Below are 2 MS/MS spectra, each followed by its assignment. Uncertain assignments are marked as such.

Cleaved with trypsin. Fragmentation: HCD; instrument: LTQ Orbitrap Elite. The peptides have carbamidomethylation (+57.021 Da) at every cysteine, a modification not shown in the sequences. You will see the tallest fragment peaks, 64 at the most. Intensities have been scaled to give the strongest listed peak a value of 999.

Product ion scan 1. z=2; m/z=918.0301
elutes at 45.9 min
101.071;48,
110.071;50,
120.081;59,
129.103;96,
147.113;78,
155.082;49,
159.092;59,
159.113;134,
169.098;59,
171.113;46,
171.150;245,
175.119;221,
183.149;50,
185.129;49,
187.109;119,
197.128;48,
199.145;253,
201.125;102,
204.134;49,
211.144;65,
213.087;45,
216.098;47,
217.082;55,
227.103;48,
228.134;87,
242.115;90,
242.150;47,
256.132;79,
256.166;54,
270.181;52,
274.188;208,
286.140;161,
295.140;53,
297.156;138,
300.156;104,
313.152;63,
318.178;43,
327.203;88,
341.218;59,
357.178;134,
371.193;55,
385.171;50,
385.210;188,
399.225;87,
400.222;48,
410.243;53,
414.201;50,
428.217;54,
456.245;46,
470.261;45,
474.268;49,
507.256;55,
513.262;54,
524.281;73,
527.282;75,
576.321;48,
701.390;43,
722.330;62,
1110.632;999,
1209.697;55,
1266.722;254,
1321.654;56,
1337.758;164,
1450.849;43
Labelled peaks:
  175.119 y(1)
  274.188 y(2)
  474.268 y(4)
  701.390 y(6)
  1110.632 y(10)
  1209.697 y(11)
  1266.722 y(12)
  1337.758 y(13)
  1450.849 y(14)
  199.145 b(2)
  270.181 b(3)
  385.210 b(4)
  171.150 a(2)
  169.098 int(PA)
  171.113 int(VA)
  185.129 int(IA)
  197.128 int(VP)
  228.134 int(IN)
  242.150 int(QI)
  286.140 int(VAN(+0.98))
  297.156 int(PAQ)
  300.156 int(AN(+0.98)I)
  341.218 int(INI)
  357.178 int(N(+0.98)IAG)
  371.193 int(AN(+0.98)IA)
  399.225 int(VAN(+0.98)I)
  410.243 int(PAQI)
  428.217 int(NIAE)
  524.281 int(PAQIN)
  101.071 imm. Q
Interpretation: VVAN(+0.98)IAGVPAQINIAEVR (prob. 90%)
Elemental formula: C81H139N23O25
Error: +7.8 ppm

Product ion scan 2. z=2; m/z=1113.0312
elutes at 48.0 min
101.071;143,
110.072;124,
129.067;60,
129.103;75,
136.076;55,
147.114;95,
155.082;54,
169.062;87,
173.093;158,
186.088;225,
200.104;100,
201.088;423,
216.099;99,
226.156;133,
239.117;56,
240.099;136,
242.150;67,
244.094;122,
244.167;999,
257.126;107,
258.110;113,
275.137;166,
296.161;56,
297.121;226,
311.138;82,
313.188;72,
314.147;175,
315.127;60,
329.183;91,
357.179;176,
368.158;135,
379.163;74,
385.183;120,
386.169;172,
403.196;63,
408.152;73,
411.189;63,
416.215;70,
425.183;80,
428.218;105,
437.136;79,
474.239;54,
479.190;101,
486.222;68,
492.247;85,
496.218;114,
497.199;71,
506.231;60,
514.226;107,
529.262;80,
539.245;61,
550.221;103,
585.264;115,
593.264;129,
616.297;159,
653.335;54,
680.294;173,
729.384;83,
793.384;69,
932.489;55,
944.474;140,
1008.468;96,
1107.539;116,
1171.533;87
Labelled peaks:
  147.114 y(1)
  244.167 y(2)
  506.231 y(4)
  201.088 b(2)
  258.110 b(3)
  386.169 b(4)
  514.226 b(5)
  585.264 b(6)
  129.103 y(1)-18
  226.156 y(2)-18
  240.099 b(3)-18
  368.158 b(4)-18
  496.218 b(5)-18
  497.199 b(5)-17
  173.093 a(2)
  313.188 int(QAL)
  314.147 int(GQQ)
  329.183 int(QLS)
  385.183 int(GQQA)
  428.218 int(QALD)
  101.071 imm. Q
  136.076 imm. Y
Interpretation: AEGQQALDQ(+0.98)LYTQLSAM(+15.99)DPK isolated at M+1 (prob. 45%); else AEGQQALDQLYTQ(+0.98)LSAM(+15.99)DPK isolated at M+1 (prob. 35%); else something unlisted (prob. 20%)